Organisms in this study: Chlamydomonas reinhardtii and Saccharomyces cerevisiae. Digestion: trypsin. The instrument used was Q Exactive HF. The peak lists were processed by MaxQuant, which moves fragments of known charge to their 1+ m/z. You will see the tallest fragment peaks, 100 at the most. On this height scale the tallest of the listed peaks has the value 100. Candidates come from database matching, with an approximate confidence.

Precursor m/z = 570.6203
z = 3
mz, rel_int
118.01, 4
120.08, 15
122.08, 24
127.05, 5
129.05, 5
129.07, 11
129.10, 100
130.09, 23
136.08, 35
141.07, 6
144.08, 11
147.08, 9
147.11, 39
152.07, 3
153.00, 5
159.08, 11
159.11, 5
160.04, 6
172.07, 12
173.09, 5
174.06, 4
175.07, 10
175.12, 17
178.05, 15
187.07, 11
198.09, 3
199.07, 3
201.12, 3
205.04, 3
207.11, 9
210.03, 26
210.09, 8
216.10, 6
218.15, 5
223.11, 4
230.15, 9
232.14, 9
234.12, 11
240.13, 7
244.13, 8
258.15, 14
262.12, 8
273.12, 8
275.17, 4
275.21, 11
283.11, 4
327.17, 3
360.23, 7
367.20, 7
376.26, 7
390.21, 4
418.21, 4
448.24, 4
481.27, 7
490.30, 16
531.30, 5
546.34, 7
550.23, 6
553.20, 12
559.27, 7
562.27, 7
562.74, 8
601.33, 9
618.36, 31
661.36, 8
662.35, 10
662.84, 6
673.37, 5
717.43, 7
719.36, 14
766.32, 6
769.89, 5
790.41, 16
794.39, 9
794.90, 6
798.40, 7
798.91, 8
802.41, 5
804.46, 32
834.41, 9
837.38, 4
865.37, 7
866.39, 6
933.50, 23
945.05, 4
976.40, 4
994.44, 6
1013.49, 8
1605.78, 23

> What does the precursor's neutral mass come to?
The expression (m/z − 1.00728) × 3 evaluates to 1708.839 Da.

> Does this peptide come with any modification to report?
Negative.

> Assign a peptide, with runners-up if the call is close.
NGTNFDKESVQNTKK
How sure: 0.99

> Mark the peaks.
y1-H2O 129.10, y1 147.11, y7 804.46, y5 618.36, y8 933.50, y1-NH3 130.09, y4 490.30, immonium F 120.08, b2 172.07, y2 275.21, a2 144.08, y11^2 662.35, y5-NH3 601.33, b3 273.12, y3 376.26, y6 717.43, y9^2 531.30, y13^2 769.89, b9-NH3 976.40

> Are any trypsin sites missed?
2, on the C-terminal side of K7 and K14.